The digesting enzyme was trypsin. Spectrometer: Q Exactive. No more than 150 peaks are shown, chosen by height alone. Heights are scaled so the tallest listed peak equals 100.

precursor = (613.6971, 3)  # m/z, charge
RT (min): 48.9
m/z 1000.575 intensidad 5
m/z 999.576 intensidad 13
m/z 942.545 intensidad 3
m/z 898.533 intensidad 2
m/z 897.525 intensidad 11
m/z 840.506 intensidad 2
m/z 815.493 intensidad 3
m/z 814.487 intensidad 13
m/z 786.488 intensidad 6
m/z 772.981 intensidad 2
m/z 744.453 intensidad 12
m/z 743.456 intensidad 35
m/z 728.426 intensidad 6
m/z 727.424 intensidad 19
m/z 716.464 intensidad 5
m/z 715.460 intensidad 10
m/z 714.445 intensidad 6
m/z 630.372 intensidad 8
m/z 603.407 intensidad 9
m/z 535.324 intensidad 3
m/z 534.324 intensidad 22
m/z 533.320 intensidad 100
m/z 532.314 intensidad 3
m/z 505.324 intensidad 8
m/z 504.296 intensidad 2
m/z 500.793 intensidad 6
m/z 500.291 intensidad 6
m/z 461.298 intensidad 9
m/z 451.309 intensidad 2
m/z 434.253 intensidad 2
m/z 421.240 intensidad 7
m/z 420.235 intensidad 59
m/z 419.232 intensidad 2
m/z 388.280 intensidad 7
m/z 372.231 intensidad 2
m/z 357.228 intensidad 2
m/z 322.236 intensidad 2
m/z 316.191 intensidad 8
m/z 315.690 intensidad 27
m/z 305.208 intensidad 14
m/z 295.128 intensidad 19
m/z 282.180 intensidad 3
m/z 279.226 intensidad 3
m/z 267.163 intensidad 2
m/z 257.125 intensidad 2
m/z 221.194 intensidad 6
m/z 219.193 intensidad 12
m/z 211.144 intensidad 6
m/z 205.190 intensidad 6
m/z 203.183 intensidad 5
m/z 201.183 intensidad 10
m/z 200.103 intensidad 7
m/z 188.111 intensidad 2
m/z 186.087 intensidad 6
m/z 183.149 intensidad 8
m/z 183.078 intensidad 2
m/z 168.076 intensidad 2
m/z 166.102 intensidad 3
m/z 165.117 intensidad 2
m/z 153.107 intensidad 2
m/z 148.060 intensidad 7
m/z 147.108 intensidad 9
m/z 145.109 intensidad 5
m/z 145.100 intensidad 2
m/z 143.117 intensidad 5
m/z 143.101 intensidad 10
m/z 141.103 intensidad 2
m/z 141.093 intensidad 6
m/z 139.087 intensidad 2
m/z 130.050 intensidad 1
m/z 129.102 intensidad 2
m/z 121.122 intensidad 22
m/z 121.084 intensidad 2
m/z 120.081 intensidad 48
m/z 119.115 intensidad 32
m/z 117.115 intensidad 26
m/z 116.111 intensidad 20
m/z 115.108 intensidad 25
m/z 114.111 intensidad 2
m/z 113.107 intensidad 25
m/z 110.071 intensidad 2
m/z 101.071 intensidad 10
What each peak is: y1 +Q(deam) at 148.060, y2 +F at 295.128, y3 +K(itraq8) at 727.424, y4 +I at 840.506, y5 +G at 897.525, b1 +(itraq8)-D at 420.235, b2 +L at 533.320, b3 +P at 630.372, b4 +L at 743.456, b5 +A at 814.487, b6 +Q at 942.545, b7 +G at 999.576, b9²⁺ +IK(itraq8) at 772.981, y1-H2O at 130.050, a2 at 505.324, a4 at 715.460, int(LP-CO) at 183.149, int(QG) at 186.087, int(AQ) at 200.103, int(LP) at 211.144, int(AQG) at 257.125, int(PLA) at 282.180, int(GIK(itraq8)) at 603.407, imm Q at 101.071, tag ion at 305.208, tag reporter at 113.107, tag reporter at 114.111, tag reporter at 115.108, tag reporter at 116.111, tag reporter at 117.115, tag reporter at 119.115, tag reporter at 121.122, b1 13C at 421.240, b2 13C at 534.324, b2 13C2 at 535.324, a4 13C at 716.464, y3 13C at 728.426, b4 13C at 744.453, b5 13C at 815.493, y5 13C at 898.533, b7 13C at 1000.575
Top hit: (itraq8)-DLPLAQGIK(itraq8)FQ(deam) (0.99)
Mods: an iTRAQ 8-plex tag on the N-terminus, an iTRAQ 8-plex tag on K9 and deamidation on Q11 | Molecular formula: C71[13C]14H139N19[15N]2O23 | Calculated monoisotopic mass: 1838.0763 Da | Precursor error: -3.7 ppm | Share of listed intensity explained: 71% | Bond coverage: 10 of 10 | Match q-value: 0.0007 | Observed mass: 1838.069 Da